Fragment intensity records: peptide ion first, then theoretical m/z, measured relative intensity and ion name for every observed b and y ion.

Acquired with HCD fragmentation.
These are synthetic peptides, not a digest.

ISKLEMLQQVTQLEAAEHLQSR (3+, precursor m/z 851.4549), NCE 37
1040.512 / 1.00 (y9)
911.469 / 0.92 (y8)
1153.596 / 0.68 (y10)
640.353 / 0.64 (y5)
1382.702 / 0.59 (y12)
840.432 / 0.54 (y7)
503.294 / 0.44 (y4)
769.395 / 0.39 (y6)
390.210 / 0.38 (y3)
175.119 / 0.37 (y1)
442.302 / 0.36 (b4)
201.123 / 0.25 (b2)
1281.655 / 0.24 (y11)
702.385 / 0.23 (b6)
1481.771 / 0.19 (y13)
320.680 / 0.17 (y5(2+))
815.470 / 0.17 (b7)
329.218 / 0.14 (b3)
262.151 / 0.13 (y2)
943.528 / 0.13 (b8)
571.345 / 0.12 (b5)
1071.587 / 0.09 (b9)
536.297 / 0.09 (b9(2+))

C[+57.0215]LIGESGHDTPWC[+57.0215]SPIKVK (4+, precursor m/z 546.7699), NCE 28
637.652 / 1.00 (y17(3+))
584.413 / 0.78 (y5)
599.958 / 0.70 (y16(3+))
274.122 / 0.70 (b2)
671.445 / 0.61 (y6)
899.433 / 0.53 (y16(2+))
831.476 / 0.36 (y7)
387.206 / 0.24 (b3)
292.710 / 0.20 (y5(2+))
535.732 / 0.20 (b10(2+))
557.807 / 0.17 (y9(2+))
336.226 / 0.15 (y6(2+))
806.401 / 0.14 (y14(2+))
147.113 / 0.13 (y1)
416.241 / 0.12 (y7(2+))
537.936 / 0.11 (y14(3+))
734.374 / 0.09 (y12(2+))
1070.457 / 0.09 (b10)
608.331 / 0.09 (y10(2+))
374.276 / 0.08 (y3)
584.259 / 0.08 (b11(2+))
677.298 / 0.08 (b12(2+))
870.922 / 0.07 (y15(2+))
487.360 / 0.04 (y4)
1114.608 / 0.04 (y9)
675.347 / 0.04 (y18(3+))
509.281 / 0.04 (y8(2+))
762.885 / 0.03 (y13(2+))
246.181 / 0.03 (y2)
489.919 / 0.03 (y12(3+))

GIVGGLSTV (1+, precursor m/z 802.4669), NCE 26
497.308 / 1.00 (b6)
384.224 / 0.55 (b5)
584.340 / 0.51 (b7)
632.361 / 0.51 (y7)
533.293 / 0.43 (y6)
685.388 / 0.26 (b8)
327.203 / 0.22 (b4)
306.166 / 0.17 (y3)
476.271 / 0.11 (y5)
219.134 / 0.09 (y2)
270.181 / 0.09 (b3)
419.250 / 0.08 (y4)
171.113 / 0.06 (b2)

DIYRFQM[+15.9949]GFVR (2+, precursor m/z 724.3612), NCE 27
666.848 / 1.00 (y10(2+))
175.119 / 0.41 (y1)
900.440 / 0.08 (y7)
548.283 / 0.07 (b4)
229.118 / 0.07 (b2)
478.277 / 0.06 (y4)
1174.535 / 0.06 (b9)
753.371 / 0.05 (y6)
610.306 / 0.04 (y9(2+))
625.313 / 0.04 (y5)
1027.467 / 0.04 (b8)
823.410 / 0.04 (b6)
587.771 / 0.04 (b9(2+))
274.187 / 0.04 (y2)
695.351 / 0.04 (b5)
392.182 / 0.02 (b3)
421.256 / 0.02 (y3)
514.237 / 0.02 (b8(2+))
1056.541 / 0.02 (y8)
637.305 / 0.02 (b10(2+))

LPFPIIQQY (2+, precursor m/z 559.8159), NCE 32
568.349 / 1.00 (b5)
182.081 / 0.74 (y1)
681.433 / 0.68 (b6)
455.265 / 0.42 (b4)
211.144 / 0.37 (b2)
358.213 / 0.30 (b3)
809.492 / 0.26 (b7)
310.140 / 0.15 (y2)
937.551 / 0.08 (b8)

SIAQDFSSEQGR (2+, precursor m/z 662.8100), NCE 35
663.306 / 1.00 (y6)
925.401 / 0.77 (y8)
201.123 / 0.68 (b2)
810.374 / 0.60 (y7)
1124.497 / 0.45 (y10)
576.274 / 0.28 (y5)
175.119 / 0.26 (y1)
1053.460 / 0.26 (y9)
360.199 / 0.19 (y3)
272.160 / 0.15 (b3)
232.140 / 0.12 (y2)
489.242 / 0.11 (y4)
515.246 / 0.03 (b5)
400.219 / 0.03 (b4)

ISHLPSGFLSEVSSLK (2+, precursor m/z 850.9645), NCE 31
1250.663 / 1.00 (y12)
338.182 / 0.70 (b3)
451.266 / 0.17 (b4)
1363.747 / 0.11 (y13)
749.404 / 0.05 (y7)
434.261 / 0.05 (y4)
1153.610 / 0.04 (y11)
533.329 / 0.04 (y5)
750.906 / 0.03 (y14(2+))
794.422 / 0.03 (y15(2+))
1066.578 / 0.02 (y10)
347.229 / 0.02 (y3)
147.113 / 0.02 (y1)
862.488 / 0.02 (y8)
625.835 / 0.02 (y12(2+))
662.372 / 0.02 (y6)
1168.600 / 0.02 (b11)
682.377 / 0.01 (y13(2+))
260.197 / 0.01 (y2)

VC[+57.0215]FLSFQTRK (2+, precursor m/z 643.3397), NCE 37
766.421 / 1.00 (y6)
260.106 / 0.91 (b2)
1026.573 / 0.82 (y8)
879.505 / 0.69 (y7)
147.113 / 0.28 (y1)
679.389 / 0.28 (y5)
407.175 / 0.20 (b3)
532.320 / 0.14 (y4)
1186.604 / 0.07 (y9)
404.262 / 0.07 (y3)
593.805 / 0.04 (y9(2+))
513.790 / 0.04 (y8(2+))
303.214 / 0.03 (y2)

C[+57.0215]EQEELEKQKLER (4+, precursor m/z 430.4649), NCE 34
175.119 / 1.00 (y1)
304.162 / 0.75 (y2)
417.246 / 0.73 (y3)
545.341 / 0.54 (y4)
673.399 / 0.53 (y5)
401.251 / 0.50 (y6(2+))
522.314 / 0.38 (y8(2+))
465.772 / 0.35 (y7(2+))
290.081 / 0.31 (b2)
801.494 / 0.26 (y6)
418.139 / 0.25 (b3)
547.182 / 0.16 (b4)
586.835 / 0.13 (y9(2+))
348.545 / 0.06 (y8(3+))
209.126 / 0.05 (y3(2+))

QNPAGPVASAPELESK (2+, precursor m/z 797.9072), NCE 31
676.856 / 1.00 (y14(2+))
702.367 / 0.63 (y6)
1184.616 / 0.50 (y12)
931.473 / 0.50 (y9)
860.436 / 0.45 (y8)
1352.706 / 0.45 (y14)
243.109 / 0.44 (b2)
1127.594 / 0.44 (y11)
234.145 / 0.26 (y2)
147.113 / 0.23 (y1)
773.404 / 0.17 (y7)
564.301 / 0.15 (y11(2+))
1255.653 / 0.13 (y13)
822.410 / 0.12 (b9)
468.220 / 0.11 (b5)
363.187 / 0.11 (y3)
340.162 / 0.10 (b3)
592.812 / 0.09 (y12(2+))
476.271 / 0.09 (y4)
1030.542 / 0.08 (y10)
411.199 / 0.08 (b4)
893.448 / 0.07 (b10)
733.878 / 0.06 (y15(2+))
664.341 / 0.05 (b7)